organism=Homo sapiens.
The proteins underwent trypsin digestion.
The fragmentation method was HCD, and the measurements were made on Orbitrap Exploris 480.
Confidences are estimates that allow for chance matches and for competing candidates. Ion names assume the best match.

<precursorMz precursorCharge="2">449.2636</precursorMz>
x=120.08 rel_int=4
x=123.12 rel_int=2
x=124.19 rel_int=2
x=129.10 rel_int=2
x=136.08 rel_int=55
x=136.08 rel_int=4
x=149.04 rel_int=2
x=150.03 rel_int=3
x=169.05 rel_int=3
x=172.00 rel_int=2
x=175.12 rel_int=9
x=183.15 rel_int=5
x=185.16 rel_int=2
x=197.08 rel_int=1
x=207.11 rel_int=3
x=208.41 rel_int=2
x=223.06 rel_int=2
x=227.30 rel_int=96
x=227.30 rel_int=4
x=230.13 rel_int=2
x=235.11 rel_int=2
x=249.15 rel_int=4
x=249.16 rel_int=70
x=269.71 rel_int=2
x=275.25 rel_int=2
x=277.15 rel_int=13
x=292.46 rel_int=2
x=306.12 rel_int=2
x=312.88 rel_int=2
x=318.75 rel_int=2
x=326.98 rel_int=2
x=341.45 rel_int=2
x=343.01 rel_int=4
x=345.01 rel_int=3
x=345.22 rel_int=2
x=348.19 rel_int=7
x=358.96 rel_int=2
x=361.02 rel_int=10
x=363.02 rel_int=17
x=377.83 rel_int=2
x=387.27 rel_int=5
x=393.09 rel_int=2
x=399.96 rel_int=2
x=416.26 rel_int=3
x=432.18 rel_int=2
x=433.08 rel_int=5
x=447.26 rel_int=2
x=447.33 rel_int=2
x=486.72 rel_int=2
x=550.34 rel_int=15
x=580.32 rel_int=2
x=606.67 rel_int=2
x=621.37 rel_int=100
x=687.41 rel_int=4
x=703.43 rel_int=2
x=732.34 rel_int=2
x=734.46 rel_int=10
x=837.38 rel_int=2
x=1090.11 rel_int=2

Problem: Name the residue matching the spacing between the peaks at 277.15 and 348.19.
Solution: The observed gap, 71.04, agrees with the residue mass of alanine (A), 71.04.

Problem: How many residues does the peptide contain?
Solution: Peptide length = 7 residues.

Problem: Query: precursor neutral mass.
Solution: A neutral mass of 896.513 Da follows from (m/z − 1.00728) × 2.

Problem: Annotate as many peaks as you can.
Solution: 175.12 is y1 +R, 387.27 is y3 +LV, 550.34 is y4 +Y, 621.37 is y5 +A, 734.46 is y6 +I, 277.15 is b2 +YI, 348.19 is b3 +A, 249.16 is a2, 207.11 is int AY-28, 235.11 is int AY, 447.26 is int AYLV, 136.08 is Y immonium

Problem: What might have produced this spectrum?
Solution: YIAYLVR [0.98]